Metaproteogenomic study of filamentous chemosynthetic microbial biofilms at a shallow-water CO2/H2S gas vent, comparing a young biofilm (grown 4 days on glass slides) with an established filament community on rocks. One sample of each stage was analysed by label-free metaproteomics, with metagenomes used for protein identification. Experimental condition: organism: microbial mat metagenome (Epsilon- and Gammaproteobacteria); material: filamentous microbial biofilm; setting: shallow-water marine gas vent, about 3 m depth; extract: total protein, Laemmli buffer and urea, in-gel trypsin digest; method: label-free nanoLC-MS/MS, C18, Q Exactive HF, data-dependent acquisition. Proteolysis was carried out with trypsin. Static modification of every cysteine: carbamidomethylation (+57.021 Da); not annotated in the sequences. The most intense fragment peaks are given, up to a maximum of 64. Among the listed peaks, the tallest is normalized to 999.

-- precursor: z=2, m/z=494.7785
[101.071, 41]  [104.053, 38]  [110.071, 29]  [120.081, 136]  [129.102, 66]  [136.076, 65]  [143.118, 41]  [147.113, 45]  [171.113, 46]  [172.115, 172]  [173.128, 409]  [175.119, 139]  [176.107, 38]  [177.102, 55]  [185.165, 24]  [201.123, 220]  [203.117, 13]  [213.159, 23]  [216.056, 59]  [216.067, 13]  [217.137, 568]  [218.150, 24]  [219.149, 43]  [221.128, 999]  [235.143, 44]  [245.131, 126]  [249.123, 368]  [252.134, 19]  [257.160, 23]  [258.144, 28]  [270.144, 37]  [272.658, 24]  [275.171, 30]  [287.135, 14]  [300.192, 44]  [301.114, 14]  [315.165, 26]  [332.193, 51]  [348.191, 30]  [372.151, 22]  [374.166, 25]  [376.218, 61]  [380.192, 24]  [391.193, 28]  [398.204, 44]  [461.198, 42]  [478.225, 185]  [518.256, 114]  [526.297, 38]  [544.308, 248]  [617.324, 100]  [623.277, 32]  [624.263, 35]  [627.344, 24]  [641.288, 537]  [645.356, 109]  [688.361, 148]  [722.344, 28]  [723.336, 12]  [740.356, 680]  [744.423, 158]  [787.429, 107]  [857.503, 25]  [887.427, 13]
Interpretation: MIVTPATQK
Match probability: 99%
Molecular formula: C43H77N11O13S | Calculated mass: 987.5423 Da | Matched intensity: 25% | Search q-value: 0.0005
Peak assignments:
[101.071, 41](immonium Q)  [104.053, 38](immonium M)  [110.071, 29](none)  [120.081, 136](none)  [129.102, 66](y1-H2O)  [136.076, 65](none)  [143.118, 41](none)  [147.113, 45](y1)  [171.113, 46](none)  [172.115, 172](none)  [173.128, 409](none)  [175.119, 139](none)  [176.107, 38](none)  [177.102, 55](none)  [185.165, 24](none)  [201.123, 220](none)  [203.117, 13](none)  [213.159, 23](none)  [216.056, 59](none)  [216.067, 13](none)  [217.137, 568](a2)  [218.150, 24](none)  [219.149, 43](none)  [221.128, 999](none)  [235.143, 44](none)  [245.131, 126](b2)  [249.123, 368](none)  [252.134, 19](internal TPA-H2O)  [257.160, 23](y2-H2O)  [258.144, 28](y2-NH3)  [270.144, 37](internal TPA)  [272.658, 24](y5²⁺)  [275.171, 30](y2)  [287.135, 14](none)  [300.192, 44](none)  [301.114, 14](none)  [315.165, 26](none)  [332.193, 51](none)  [348.191, 30](none)  [372.151, 22](none)  [374.166, 25](none)  [376.218, 61](y3)  [380.192, 24](none)  [391.193, 28](none)  [398.204, 44](internal PATQ)  [461.198, 42](none)  [478.225, 185](none)  [518.256, 114](none)  [526.297, 38](y5-H2O)  [544.308, 248](y5)  [617.324, 100](none)  [623.277, 32](none)  [624.263, 35](none)  [627.344, 24](y6-H2O)  [641.288, 537](none)  [645.356, 109](y6)  [688.361, 148](none)  [722.344, 28](none)  [723.336, 12](none)  [740.356, 680](none)  [744.423, 158](y7)  [787.429, 107](none)  [857.503, 25](y8)  [887.427, 13](none)